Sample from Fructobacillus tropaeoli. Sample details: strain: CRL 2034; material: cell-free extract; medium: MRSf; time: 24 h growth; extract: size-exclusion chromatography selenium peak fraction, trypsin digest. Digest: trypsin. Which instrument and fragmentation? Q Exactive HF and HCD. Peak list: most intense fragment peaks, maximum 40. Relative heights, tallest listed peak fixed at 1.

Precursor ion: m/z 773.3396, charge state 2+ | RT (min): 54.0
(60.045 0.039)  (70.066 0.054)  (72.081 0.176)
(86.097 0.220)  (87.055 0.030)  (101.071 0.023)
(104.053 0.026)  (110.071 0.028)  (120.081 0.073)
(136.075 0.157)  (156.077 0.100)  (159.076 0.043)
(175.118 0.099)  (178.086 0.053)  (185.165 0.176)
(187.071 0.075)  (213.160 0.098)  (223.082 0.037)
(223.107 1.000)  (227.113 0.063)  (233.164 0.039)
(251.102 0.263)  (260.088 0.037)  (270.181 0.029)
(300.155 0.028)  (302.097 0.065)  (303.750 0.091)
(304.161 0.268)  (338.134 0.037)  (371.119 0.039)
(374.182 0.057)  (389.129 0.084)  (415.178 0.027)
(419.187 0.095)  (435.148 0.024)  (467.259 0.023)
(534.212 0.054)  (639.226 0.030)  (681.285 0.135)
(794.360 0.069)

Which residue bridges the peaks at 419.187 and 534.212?
Delta = 115.025; match: aspartate (D) (residue mass 115.027).

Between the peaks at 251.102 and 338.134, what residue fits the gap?
The observed gap, 87.032, agrees with the residue mass of serine (S), 87.032.

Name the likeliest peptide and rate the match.
SYSDGEIIFDDER
Posterior probability: 0.99

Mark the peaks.
a1+ = 60.05 | immonium L/I = 86.10 | immonium F = 120.08 | immonium Y = 136.08 | int(GE-CO) = 159.08 | y1+ = 175.12 | int(GE) = 187.07 | a2+ = 223.11 | b2+ = 251.10 | int(SDG) = 260.09 | int(GEI) = 300.16 | int(DGE) = 302.10 | y2+ = 304.16 | b3+ = 338.13 | int(SDGE) = 389.13 | int(DGEI) = 415.18 | y3+ = 419.19 | b4-H2O+ = 435.15 | y4+ = 534.21 | b6+ = 639.23 | y5+ = 681.29 | y6+ = 794.36

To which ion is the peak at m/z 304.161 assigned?
For m/z 304.161, the assignment is y2+: the last 2 residues (ER), charge 1+.

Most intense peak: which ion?
m/z 223.107 = a2+; the first 2 residues (SY), charge 1+, minus CO.

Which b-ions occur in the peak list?
b2, b3 and b6.

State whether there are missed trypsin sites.
Missed cleavages: none.